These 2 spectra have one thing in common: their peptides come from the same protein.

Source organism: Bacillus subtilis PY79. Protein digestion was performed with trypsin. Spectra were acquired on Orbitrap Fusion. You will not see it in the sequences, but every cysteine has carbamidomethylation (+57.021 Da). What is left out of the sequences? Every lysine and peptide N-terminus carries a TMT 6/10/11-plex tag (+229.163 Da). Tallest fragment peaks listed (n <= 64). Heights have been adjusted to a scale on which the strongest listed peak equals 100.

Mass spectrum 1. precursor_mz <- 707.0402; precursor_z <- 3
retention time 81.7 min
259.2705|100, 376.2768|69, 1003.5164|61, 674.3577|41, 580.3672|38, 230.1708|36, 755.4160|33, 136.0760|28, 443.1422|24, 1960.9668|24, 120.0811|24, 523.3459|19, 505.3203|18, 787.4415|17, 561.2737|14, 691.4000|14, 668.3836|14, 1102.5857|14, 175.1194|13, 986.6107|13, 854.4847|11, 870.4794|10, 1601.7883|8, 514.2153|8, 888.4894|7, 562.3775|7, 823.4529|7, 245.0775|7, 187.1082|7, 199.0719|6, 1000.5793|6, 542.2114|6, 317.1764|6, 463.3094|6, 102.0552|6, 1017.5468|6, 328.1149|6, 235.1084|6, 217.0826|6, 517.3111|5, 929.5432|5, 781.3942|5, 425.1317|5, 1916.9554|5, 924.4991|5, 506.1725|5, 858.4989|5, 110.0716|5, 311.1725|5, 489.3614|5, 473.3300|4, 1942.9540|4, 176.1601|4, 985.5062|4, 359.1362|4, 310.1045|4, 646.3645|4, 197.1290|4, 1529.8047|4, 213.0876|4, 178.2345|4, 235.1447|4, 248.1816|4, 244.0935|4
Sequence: DSELLTDVYVSYEK, probability 0.90
Peak labels: imm(E) at 102.0552 | imm(Y) at 136.0760 | int VS at 187.1082 | int SE-H2O at 199.0719 | int SE at 217.0826 | intact tag at 230.1708 | y1+ at 376.2768 | y2+ at 505.3203 | b3+ at 561.2737 | a4+ at 646.3645 | y3+ at 668.3836 | b4+ at 674.3577 | y4+ at 755.4160 | b5+ at 787.4415 | y5+ at 854.4847 | b6-H2O+ at 870.4794 | b6+ at 888.4894 | b7-H2O+ at 985.5062 | b7+ at 1003.5164 | y6+ at 1017.5468 | b8+ at 1102.5857

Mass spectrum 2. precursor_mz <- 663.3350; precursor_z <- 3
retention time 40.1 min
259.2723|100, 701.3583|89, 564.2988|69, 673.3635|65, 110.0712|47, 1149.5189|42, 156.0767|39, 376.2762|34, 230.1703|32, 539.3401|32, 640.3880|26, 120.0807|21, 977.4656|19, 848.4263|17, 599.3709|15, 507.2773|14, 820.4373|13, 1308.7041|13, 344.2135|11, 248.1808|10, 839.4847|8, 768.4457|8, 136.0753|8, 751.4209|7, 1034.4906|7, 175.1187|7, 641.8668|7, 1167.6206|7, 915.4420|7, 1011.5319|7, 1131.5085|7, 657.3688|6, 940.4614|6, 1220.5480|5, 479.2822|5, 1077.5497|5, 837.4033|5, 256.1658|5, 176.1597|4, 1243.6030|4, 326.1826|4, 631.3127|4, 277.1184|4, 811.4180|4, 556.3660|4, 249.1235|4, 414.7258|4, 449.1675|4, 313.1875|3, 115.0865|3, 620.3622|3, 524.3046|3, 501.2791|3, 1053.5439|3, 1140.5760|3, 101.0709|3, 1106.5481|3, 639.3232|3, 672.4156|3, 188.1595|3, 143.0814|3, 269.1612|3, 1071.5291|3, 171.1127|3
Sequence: NYGHFEGDAQTYK, probability 0.99
Peak labels: imm(Q) at 101.0709 | imm(H) at 110.0712 | imm(F) at 120.0807 | imm(Y) at 136.0753 | intact tag at 230.1703 | int FE-CO at 249.1235 | int FE at 277.1184 | b1+ at 344.2135 | y1+ at 376.2762 | int FEGD at 449.1675 | a2+ at 479.2822 | b2+ at 507.2773 | y2+ at 539.3401 | b3+ at 564.2988 | y3+ at 640.3880 | a4+ at 673.3635 | b4+ at 701.3583 | y4-NH3+ at 751.4209 | y4+ at 768.4457 | a5+ at 820.4373 | y5+ at 839.4847 | b5+ at 848.4263 | b6+ at 977.4656 | y7+ at 1011.5319 | b7+ at 1034.4906 | b8-H2O+ at 1131.5085 | y8+ at 1140.5760 | b8+ at 1149.5189 | b9+ at 1220.5480

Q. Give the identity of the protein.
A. Acetoin:2,6-dichlorophenolindophenol oxidoreductase subunit alpha (acoA, O31404).

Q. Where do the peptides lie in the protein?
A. NYGHFEGDAQTYK (248-260), DSELLTDVYVSYEK (317-330).

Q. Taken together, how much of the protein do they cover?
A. 27 of its 333 residues (8%).